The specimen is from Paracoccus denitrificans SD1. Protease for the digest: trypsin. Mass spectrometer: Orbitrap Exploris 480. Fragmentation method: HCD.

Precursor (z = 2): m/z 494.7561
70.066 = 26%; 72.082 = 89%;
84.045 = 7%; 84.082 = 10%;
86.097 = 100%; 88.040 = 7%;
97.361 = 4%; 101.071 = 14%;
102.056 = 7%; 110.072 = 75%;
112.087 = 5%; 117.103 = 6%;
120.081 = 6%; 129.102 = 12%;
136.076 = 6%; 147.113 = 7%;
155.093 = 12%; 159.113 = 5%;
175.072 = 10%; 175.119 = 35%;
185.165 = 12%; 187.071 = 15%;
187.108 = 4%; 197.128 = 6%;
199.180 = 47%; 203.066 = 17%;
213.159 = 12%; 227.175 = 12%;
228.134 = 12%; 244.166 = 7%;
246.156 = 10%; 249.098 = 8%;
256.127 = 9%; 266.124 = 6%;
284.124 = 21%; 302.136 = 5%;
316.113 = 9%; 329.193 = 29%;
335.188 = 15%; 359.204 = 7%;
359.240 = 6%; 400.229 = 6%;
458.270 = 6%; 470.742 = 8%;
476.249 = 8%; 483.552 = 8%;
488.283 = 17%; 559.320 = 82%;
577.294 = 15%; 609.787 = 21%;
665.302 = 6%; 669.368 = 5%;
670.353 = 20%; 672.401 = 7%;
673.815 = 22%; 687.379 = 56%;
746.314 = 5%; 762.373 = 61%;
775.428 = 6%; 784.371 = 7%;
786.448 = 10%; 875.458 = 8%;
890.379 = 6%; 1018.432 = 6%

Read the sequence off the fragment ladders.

A neutral mass of 987.498 Da follows from the precursor at m/z 494.7561 with charge 2+.

The y-ion series, read from the C-terminus, with a start of 19.018 (water plus a proton):
y1 175.119: +156.101 = R
y2 246.156: +71.037 = A
y3 359.240: +113.084 = L/I
y4 488.283: +129.043 = E
y5 559.320: +71.037 = A
y6 687.379: +128.059 = Q
y7 786.448: +99.069 = V
Going from the last y ion to the whole peptide (MH+): 202.06 = a gap that may be D + S (this step gives no order)

We read the b series from the N-terminus, starting from a proton (1.007):
b2 203.066: +202.059 = a gap that may be A + M, or C + V, or D + S (this step gives no order)
b3 302.136: +99.070 = V

That gives {202.059}VQAELAR; these steps do not settle the rest. Mass does not tell L from I, so L stands for either.

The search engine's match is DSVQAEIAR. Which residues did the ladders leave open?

DS weighs 202.059, for the gap of 202.059.
The peptide's calculated mass is 987.499 Da.

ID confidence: 99%
Peaks accounted for: 86.097 (immonium L/I), 72.082 (immonium V), 559.320 (y5), 687.379 (y6), 175.119 (y1), 284.124 (b3-H2O), 670.353 (y6-NH3), 203.066 (b2), 488.283 (y4), 335.188 (y6-H2O++), 101.071 (immonium Q), 228.134 (int(VQ)), 246.156 (y2), 786.448 (y7), 175.072 (a2), 102.056 (immonium E), 88.040 (a1), 84.045 (immonium E-H2O), 359.240 (y3), 669.368 (y6-H2O), 302.136 (b3), 159.113 (int(SV-CO)), 112.087 (immonium R-NH3), 187.108 (int(SV))